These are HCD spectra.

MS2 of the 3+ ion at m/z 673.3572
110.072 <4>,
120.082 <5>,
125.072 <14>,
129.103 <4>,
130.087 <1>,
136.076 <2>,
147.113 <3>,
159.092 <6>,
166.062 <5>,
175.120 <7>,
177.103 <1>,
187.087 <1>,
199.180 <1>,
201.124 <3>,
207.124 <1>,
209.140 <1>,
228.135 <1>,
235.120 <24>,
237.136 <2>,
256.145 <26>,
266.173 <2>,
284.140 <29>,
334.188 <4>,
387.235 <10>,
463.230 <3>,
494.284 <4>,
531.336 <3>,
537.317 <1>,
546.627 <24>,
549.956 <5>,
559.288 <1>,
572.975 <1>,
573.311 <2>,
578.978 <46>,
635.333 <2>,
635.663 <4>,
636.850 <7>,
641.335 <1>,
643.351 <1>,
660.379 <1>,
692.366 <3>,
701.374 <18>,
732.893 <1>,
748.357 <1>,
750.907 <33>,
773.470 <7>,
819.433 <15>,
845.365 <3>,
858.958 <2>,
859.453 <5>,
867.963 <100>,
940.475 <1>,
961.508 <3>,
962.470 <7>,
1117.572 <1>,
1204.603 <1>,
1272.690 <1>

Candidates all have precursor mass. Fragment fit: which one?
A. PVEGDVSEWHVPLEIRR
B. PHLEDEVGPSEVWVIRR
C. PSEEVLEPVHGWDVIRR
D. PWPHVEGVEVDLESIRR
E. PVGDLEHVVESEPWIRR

Option D.

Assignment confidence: very strong, 99%
Labelled peaks:
* 175.120 = y1 +R
* 531.336 = y4 +SIR
* 266.173 = y4 2+
* 660.379 = y5 +E
* 773.470 = y6 +L
* 387.235 = y6 2+
* 494.284 = y8 2+ +VD
* 1272.690 = y11 +GVE
* 636.850 = y11 2+
* 701.374 = y12 2+ +E
* 750.907 = y13 2+ +V
* 819.433 = y14 2+ +H
* 546.627 = y14 3+
* 867.963 = y15 2+ +P
* 578.978 = y15 3+
* 284.140 = b2 +PW
* 643.351 = y5-NH3
* 692.366 = y12-H2O 2+
* 858.958 = y15-H2O 2+
* 859.453 = y15-NH3 2+
* 256.145 = a2
* 201.124 = internal-SI
* 207.124 = internal-PH-CO
* 209.140 = internal-HV-CO
* 235.120 = internal-PH
* 237.136 = internal-HV
* 334.188 = internal-PHV
* 463.230 = internal-PHVE
* 110.072 = H immonium
* 159.092 = W immonium